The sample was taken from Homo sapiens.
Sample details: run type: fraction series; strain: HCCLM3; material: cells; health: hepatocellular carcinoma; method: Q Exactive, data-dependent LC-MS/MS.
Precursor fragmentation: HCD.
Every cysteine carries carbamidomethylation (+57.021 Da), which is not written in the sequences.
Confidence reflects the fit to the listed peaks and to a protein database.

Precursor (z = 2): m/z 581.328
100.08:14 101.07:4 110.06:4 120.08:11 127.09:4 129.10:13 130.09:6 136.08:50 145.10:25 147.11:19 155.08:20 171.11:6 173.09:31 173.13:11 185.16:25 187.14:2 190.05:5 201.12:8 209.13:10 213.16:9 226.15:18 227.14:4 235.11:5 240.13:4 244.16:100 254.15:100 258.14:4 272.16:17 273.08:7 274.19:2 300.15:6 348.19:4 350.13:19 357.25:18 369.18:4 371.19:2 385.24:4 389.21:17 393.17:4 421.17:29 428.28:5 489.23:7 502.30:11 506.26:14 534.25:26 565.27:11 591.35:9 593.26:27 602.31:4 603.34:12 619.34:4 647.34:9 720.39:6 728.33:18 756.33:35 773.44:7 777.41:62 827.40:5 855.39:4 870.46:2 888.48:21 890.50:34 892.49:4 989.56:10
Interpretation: ATVLGEYALPK (confidence 99%)
Elemental formula: C54H88N12O16; Cleavages seen: 9 of 10; Protein: 1,25-dihydroxyvitamin D(3) 24-hydroxylase, mitochondrial (CYP24A1, Q07973); Location: 401-411
Fragment ions:
100.08 14 unassigned
101.07 4 unassigned
110.06 4 unassigned
120.08 11 unassigned
127.09 4 unassigned
129.10 13 y1-H2O
130.09 6 y1-NH3
136.08 50 imm(Y)
145.10 25 a2
147.11 19 y1
155.08 20 b2-H2O
171.11 6 internal-LG
173.09 31 b2
173.13 11 internal-TV-CO
185.16 25 internal-VL-CO
187.14 2 unassigned
190.05 5 unassigned
201.12 8 internal-TV
209.13 10 unassigned
213.16 9 internal-VL
226.15 18 y2-H2O
227.14 4 y2-NH3
235.11 5 internal-YA
240.13 4 unassigned
244.16 100 y2
254.15 100 b3-H2O
258.14 4 unassigned
272.16 17 b3
273.08 7 unassigned
274.19 2 unassigned
300.15 6 internal-LGE
348.19 4 internal-YAL
350.13 19 internal-GEY
357.25 18 y3
369.18 4 unassigned
371.19 2 unassigned
385.24 4 b4
389.21 17 y7^2+
393.17 4 unassigned
421.17 29 internal-GEYA
428.28 5 y4
489.23 7 unassigned
502.30 11 unassigned
506.26 14 unassigned
534.25 26 unassigned
565.27 11 unassigned
591.35 9 y5
593.26 27 unassigned
602.31 4 unassigned
603.34 12 unassigned
619.34 4 unassigned
647.34 9 unassigned
720.39 6 y6
728.33 18 unassigned
756.33 35 unassigned
773.44 7 unassigned
777.41 62 y7
827.40 5 unassigned
855.39 4 unassigned
870.46 2 unassigned
888.48 21 unassigned
890.50 34 y8
892.49 4 unassigned
989.56 10 y9